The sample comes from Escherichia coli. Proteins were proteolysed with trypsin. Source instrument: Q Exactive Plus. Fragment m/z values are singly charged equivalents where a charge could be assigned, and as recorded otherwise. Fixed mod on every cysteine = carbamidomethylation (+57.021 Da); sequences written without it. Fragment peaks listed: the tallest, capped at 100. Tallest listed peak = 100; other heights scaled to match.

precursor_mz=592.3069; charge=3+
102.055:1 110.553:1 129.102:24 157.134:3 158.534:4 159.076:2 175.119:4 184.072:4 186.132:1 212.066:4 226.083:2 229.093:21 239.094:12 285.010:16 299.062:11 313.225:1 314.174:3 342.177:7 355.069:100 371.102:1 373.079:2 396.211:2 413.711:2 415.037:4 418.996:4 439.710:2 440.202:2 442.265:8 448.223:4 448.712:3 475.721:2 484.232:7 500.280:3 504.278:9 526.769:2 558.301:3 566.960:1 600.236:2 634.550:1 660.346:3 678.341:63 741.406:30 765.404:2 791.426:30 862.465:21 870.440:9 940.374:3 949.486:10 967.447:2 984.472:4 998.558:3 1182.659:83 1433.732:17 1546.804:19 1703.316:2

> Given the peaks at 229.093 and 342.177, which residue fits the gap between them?
The peaks are 113.084 apart, matching leucine or isoleucine (L/I) with residue mass 113.084.

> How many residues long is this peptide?
Number of residues: 16.

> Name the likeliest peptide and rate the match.
* NNINKNQSALSSSIER (very strong, 99%)

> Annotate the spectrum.
y6 678.34, y7 791.43, y8 862.47, b2 229.09, y14 1546.80, y13 1433.73, y9 949.49, y4 504.28, b3 342.18, b9-NH3++ 484.23, b9 984.47, y1 175.12, b8-H2O++ 448.22, b2-NH3 212.07, y12++ 660.35, b8-NH3++ 448.71, y14-NH3++ 765.40, b7++ 413.71, b9-NH3 967.45, int SA 159.08, y7++ 396.21, immonium E 102.06

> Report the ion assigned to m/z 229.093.
The peak at m/z 229.093 is the ion b2, which here means the first 2 residues (NN), charge 1+.

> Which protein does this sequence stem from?
Flagellin (fliC, P04949), residues 16 to 31.